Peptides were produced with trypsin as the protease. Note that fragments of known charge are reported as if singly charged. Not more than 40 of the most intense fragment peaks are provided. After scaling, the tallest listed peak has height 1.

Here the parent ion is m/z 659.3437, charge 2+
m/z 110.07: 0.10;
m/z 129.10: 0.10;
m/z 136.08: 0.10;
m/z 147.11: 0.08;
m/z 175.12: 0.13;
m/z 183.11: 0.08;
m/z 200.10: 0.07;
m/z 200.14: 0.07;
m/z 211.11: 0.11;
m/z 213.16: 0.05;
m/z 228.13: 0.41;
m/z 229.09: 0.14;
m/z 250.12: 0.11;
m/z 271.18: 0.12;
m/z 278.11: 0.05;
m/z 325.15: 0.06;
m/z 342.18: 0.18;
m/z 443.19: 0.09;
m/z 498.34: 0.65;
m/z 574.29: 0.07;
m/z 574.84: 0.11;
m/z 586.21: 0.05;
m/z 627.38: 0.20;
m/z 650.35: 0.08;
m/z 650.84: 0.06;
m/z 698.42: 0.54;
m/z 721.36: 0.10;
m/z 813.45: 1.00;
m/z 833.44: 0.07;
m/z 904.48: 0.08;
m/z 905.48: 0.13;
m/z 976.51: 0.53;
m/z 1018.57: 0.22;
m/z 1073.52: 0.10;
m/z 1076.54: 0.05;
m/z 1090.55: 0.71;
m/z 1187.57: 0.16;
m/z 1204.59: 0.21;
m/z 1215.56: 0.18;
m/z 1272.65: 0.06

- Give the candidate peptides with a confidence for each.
  INNYDAEPLLR (confidence 99%)

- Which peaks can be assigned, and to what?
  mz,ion
136.08,imm. Y
175.12,y1
200.14,a2
211.11,b2-NH3
228.13,b2
229.09,int(NN)
250.12,int(NY-CO)
271.18,y2-NH3
278.11,int(NY)
325.15,b3-NH3
342.18,b3
498.34,y4
627.38,y5
698.42,y6
813.45,y7
976.51,y8
1073.52,y9-NH3
1090.55,y9
1187.57,y10-NH3
1204.59,y10